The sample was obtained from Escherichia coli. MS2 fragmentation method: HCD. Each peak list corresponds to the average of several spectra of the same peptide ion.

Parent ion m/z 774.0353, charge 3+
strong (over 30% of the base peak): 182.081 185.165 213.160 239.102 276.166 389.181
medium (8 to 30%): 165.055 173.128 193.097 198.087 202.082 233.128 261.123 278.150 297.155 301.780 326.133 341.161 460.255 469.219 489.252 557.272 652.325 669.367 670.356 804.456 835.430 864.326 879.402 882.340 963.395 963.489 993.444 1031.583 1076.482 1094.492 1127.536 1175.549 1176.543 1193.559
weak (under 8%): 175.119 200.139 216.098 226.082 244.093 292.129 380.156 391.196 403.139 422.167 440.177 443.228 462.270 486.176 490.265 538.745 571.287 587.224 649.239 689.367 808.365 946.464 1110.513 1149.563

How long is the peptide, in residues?
22 residues.

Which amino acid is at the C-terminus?
Tyrosine, Y.

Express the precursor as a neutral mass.
(m/z − 1.00728) × 3 = 2319.084 Da.

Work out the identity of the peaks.
182.081: y(1)
239.102: y(2)
326.133: y(3)
440.177: y(4)
1127.536: y(10)
213.160: b(2)
490.265: b(5)
808.365: b(8)
879.402: b(9)
993.444: b(10)
1094.492: b(11)
1193.559: b(12)
422.167: y(4)-H2O
1110.513: y(10)-NH3
1076.482: b(11)-H2O
1175.549: b(12)-H2O
1176.543: b(12)-NH3
185.165: a(2)
462.270: a(5)
389.181: internal PYQ
391.196: internal YQV
403.139: internal C[+57.0215]GAN

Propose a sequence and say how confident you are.
IVGGYTC[+57.0215]GANTVPYQVSLNSGY, 0.99

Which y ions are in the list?
y1, y2, y3, y4 and y10.

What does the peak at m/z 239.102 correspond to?
The annotation at m/z 239.102 is y(2), which stands for the last 2 residues (GY), charge 1+.

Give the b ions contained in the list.
b2, b5, b8, b9, b10, b11 and b12.